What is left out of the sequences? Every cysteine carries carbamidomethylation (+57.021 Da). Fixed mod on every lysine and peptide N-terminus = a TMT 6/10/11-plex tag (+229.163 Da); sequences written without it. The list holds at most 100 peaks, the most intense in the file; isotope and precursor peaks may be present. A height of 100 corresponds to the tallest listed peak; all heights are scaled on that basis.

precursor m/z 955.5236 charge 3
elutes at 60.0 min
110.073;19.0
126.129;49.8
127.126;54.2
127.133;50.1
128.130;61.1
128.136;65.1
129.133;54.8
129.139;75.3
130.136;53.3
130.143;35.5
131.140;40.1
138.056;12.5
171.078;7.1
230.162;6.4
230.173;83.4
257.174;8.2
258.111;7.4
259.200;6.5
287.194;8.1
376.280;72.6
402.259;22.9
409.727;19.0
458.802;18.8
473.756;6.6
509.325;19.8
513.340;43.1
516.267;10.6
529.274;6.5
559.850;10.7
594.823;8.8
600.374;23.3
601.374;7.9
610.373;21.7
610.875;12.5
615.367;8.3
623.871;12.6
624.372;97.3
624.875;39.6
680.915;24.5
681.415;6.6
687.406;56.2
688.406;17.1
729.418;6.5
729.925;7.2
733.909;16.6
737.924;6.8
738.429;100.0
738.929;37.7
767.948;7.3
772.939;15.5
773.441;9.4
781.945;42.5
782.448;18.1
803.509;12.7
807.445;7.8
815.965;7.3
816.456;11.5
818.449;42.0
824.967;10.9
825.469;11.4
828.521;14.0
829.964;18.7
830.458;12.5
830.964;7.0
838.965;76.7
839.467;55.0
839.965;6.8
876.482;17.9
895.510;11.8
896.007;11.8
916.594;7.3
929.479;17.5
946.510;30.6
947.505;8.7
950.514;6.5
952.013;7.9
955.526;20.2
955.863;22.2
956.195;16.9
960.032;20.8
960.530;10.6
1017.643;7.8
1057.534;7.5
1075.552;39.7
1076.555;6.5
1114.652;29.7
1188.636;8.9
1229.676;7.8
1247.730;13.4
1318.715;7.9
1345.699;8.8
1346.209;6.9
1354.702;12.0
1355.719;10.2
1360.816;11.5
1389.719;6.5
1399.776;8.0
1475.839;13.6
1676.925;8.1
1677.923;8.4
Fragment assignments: 738.43: b9++ | 624.37: b7++ | 230.17: cleaved tag | 838.97: b11++ | 129.14: reporter ion | 376.28: y1 | 128.14: reporter ion | 128.13: reporter ion | 687.41: y4 | 839.47: b11++ 13C | 129.13: reporter ion | 127.13: reporter ion | 130.14: reporter ion | 127.13: reporter ion | 126.13: reporter ion | 513.34: y2 | 781.95: b10++ | 818.45: y5 | 131.14: reporter ion | 1075.55: y7 | 624.88: b7++ 13C | 738.93: b9++ 13C | 130.14: reporter ion | 946.51: y6 | 680.92: b8++ | 600.37: y3 | 402.26: b3++ | 955.86: precursor+++ 13C | 960.03: b13++ | 955.53: precursor+++ | 509.33: b5++ | 409.73: y5++ | 110.07: imm H | 458.80: b4++ | 829.96: b11-H2O++ | 782.45: b10++ 13C | 929.48: y6-NH3 | 688.41: y4 13C | 956.20: precursor+++ 13C2 | 772.94: b10-H2O++ | 1475.84: b9 | 1247.73: b7 | 803.51: b3 | 896.01: b12++ 13C | 895.51: b12++ | 1360.82: b8 | 559.85: b6++ | 960.53: b13++ 13C | 773.44: b10-H2O++ 13C | 1188.64: y8 | 594.82: y8++ | 947.51: y6 13C | 1677.92: b11 13C | 615.37: b7-H2O++ | 257.17: y2++ | 1676.93: b11 | 601.37: y3 13C | 1017.64: b5 | 1057.53: y7-H2O | 258.11: internal EQ | 916.59: b4 | 729.93: b9-H2O++ 13C | 839.97: b11++ 13C2 | 473.76: y6++ | 681.42: b8++ 13C | 1076.56: y7 13C | 529.27: y7-H2O++ | 729.42: b9-H2O++ | 1389.72: y10
Assignment: SKELTTEIDSNIEQMSSHK
ID confidence: confident
Modified residues: only the fixed ones
Formula: C113[13C]12H209N28[15N]3O42S
Order not fixed by the main ion series: S1-E3

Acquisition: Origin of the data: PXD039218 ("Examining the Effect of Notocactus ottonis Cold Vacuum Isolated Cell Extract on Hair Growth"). Sample conditions: organism: Mus musculus; material: skin; treatment: vehicle (propylene glycol, ethanol, water); time: 1 week; fraction: 4. The proteins underwent trypsin digestion. Mass spectrometer Q Exactive, fragmentation HCD.